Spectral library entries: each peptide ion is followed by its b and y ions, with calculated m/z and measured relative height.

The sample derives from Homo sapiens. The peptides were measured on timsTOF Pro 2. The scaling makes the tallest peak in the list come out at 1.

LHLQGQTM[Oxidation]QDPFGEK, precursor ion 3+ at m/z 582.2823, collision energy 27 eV
339.1901, 0.83 (b6(2+)); 364.2343, 0.65 (b3); 389.7140, 0.69 (b7(2+))
480.2453, 0.96 (y4); 484.2131, 1.00 (y8(2+)); 492.2929, 0.57 (b4)
577.2980, 0.51 (y5); 584.7744, 0.60 (b10(2+)); 627.2770, 0.53 (y11(2+))
677.3729, 0.69 (b6); 692.3250, 0.12 (y6); 778.4206, 0.81 (b7)
820.3835, 0.75 (y7); 967.4189, 0.72 (y8); 1068.4667, 0.12 (y9)

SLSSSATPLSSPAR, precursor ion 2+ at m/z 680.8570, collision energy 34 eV
288.1554, 0.16 (b3); 343.2088, 0.03 (y3); 375.1874, 0.09 (b4)
430.2408, 0.15 (y4); 462.2195, 0.13 (b5); 517.2729, 0.42 (y5)
533.2566, 0.16 (b6); 630.3569, 0.02 (y6); 634.3043, 0.24 (b7)
727.4097, 1.00 (y7); 731.3570, 0.09 (b8); 828.4574, 0.37 (y8)
844.4411, 0.12 (b9); 899.4945, 0.43 (y9); 931.4731, 0.06 (b10)
986.5266, 0.17 (y10); 1018.5051, 0.06 (b11); 1073.5586, 0.24 (y11)
1160.5906, 0.08 (y12)

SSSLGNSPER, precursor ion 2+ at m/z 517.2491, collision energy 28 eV
262.1034, 0.19 (b3); 375.1874, 0.18 (b4); 401.2143, 0.28 (y3)
488.2463, 0.19 (y4); 546.2518, 0.30 (b6); 602.2892, 0.33 (y5)
659.3107, 1.00 (y6); 730.3366, 0.26 (b8); 772.3948, 0.51 (y7)
859.3792, 0.10 (b9); 859.4268, 0.22 (y8)